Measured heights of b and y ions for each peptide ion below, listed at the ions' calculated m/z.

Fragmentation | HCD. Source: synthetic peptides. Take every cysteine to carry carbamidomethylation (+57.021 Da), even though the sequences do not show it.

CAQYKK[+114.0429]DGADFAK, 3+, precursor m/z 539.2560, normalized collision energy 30
147.1128 = 420 y1
218.1499 = 180 y2
232.0750 = 559 b2
360.1336 = 330 b3
365.2183 = 320 y3
447.2185 = 60 b6++
480.2453 = 120 y4
483.2380 = 130 y8++
504.7320 = 50 b7++
523.1970 = 50 b4
533.2427 = 529 b8++
547.2855 = 400 y9++
551.2824 = 90 y5
608.3038 = 509 y6
626.2748 = 80 b10++
628.8171 = 999 y10++
692.8464 = 589 y11++
723.3308 = 430 y7
728.3650 = 649 y12++
735.3275 = 40 b12++
965.4687 = 230 y8
1093.5636 = 70 y9

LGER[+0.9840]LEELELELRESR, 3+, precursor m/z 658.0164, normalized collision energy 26
171.1128 = 110 b2
262.1510 = 90 y2
300.1554 = 130 b3
330.6930 = 50 y5++
395.2143 = 20 y6++
451.7563 = 70 y7++
457.2405 = 60 b4
516.2776 = 70 y8++
570.3246 = 20 b5
572.8196 = 120 y9++
637.3409 = 300 y10++
701.8622 = 669 y11++
758.4043 = 999 y12++
836.9468 = 130 y13++
855.9491 = 10 b14++
901.4681 = 50 y14++
929.9789 = 160 y15++

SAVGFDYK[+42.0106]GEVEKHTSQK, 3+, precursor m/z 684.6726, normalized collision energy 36
147.1128 = 230 y1
159.0764 = 779 b2
258.1448 = 300 b3
275.1714 = 110 y2
315.1663 = 60 b4
362.2034 = 290 y3
463.2511 = 330 y4
571.7936 = 100 y10++
600.3100 = 460 y5
656.8464 = 400 y11++
728.4050 = 270 y6
738.3781 = 360 y12++
795.8915 = 340 y13++
857.4476 = 270 y7
869.4258 = 130 y14++
897.9365 = 619 y15++
947.4707 = 130 y16++
956.5160 = 280 y8
1085.5586 = 160 y9
1142.5801 = 999 y10
1312.6855 = 270 y11

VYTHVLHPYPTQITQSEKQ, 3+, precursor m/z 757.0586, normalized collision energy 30
147.0764 = 619 y1
275.1714 = 492 y2
364.1867 = 98 b3
404.2140 = 113 y3
425.7321 = 422 b7++
474.2585 = 211 b8++
491.2460 = 295 y4
501.2456 = 380 b4
555.7902 = 436 b9++
580.3013 = 689 y10++
600.3140 = 450 b5
619.3046 = 197 y5
654.8404 = 84 b11++
661.8329 = 56 y11++
710.3594 = 338 y12++
713.3981 = 535 b6
718.8697 = 324 b12++
720.3522 = 591 y6
775.4117 = 267 b13++
778.8888 = 70 y13++
825.9355 = 84 b14++
833.4363 = 310 y7
835.4308 = 84 y14++
850.4570 = 718 b7
884.9650 = 141 y15++
889.9648 = 56 b15++
933.4809 = 70 b16++
953.4945 = 253 y16++
961.4949 = 211 y8
1062.5426 = 183 y9
1110.5731 = 310 b9
1159.5953 = 999 y10
1419.7114 = 211 y12

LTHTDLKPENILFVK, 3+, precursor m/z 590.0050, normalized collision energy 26
147.1128 = 325 y1
215.1390 = 175 b2
246.1812 = 125 y2
352.1979 = 200 b3
393.2496 = 75 y3
405.2294 = 50 b7++
453.2456 = 75 b4
480.2816 = 999 y8++
506.3337 = 75 y4
518.2771 = 75 b9++
544.3292 = 125 y9++
568.2725 = 500 b5
600.8712 = 525 y10++
619.4178 = 25 y5
631.8406 = 200 b11++
658.3846 = 200 y11++
681.3566 = 350 b6
688.3826 = 200 b12++
708.9085 = 850 y12++
733.4607 = 125 y6
761.9169 = 200 b13++
777.4379 = 775 y13++
809.4516 = 125 b7
811.4510 = 75 b14++
827.9618 = 175 y14++
862.5033 = 75 y7
959.5560 = 800 y8